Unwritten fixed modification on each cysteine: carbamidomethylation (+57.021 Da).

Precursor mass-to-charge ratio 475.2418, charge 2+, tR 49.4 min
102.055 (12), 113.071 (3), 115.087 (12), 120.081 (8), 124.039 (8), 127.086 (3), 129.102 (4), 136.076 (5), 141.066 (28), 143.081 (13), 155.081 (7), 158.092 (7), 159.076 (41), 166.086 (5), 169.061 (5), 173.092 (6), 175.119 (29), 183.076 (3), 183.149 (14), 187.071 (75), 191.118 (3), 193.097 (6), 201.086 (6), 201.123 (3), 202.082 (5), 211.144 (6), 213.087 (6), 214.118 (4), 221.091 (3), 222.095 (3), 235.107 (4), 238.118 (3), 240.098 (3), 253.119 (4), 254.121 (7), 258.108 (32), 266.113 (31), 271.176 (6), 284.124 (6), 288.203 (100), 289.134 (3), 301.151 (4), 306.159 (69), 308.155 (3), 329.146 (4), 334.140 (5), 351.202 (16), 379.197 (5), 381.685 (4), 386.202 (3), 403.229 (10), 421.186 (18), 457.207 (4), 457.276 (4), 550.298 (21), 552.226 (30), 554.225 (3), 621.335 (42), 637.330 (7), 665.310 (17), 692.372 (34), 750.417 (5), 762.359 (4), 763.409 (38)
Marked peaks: y1 +R (175.12) | y2 +L (288.20) | y3 +D (403.23) | y4 +F (550.30) | y5 +A (621.34) | y6 +A (692.37) | y7 +A (763.41) | b2 +GE (187.07) | b3 +A (258.11) | b4 +A (329.15) | y1-NH3 (158.09) | y2-NH3 (271.18) | y3-NH3 (386.20) | b2-H2O (169.06) | b3-H2O (240.10) | a2 (159.08) | a4 (301.15) | int(AA-CO) (115.09) | int(AA) (143.08) | int(EA-CO) (173.09) | int(EA-H2O) (183.08) | int(EA) (201.09) | int(AAA) (214.12) | int(AFD) (334.14) | imm E (102.06) | imm F (120.08)
What it could be:
  GEAAAFDLR (high)
Theoretical neutral mass: 948.4665 Da
Cleavages seen: 7 of 8
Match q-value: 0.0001
Protein: Dehydrogenase/reductase SDR family member 13 (DHRS13, Q6UX07)
Species: Homo sapiens
Observed mass: 948.469 Da
Order taken from the database: G1-E2

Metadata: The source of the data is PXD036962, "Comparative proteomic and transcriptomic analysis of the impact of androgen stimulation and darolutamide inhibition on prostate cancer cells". The material is from Homo sapiens. Conditions of this sample: strain: VCaP; material: prostate cancer cell line. Protease used: trypsin. Instrument and fragmentation method: Q Exactive Plus, HCD.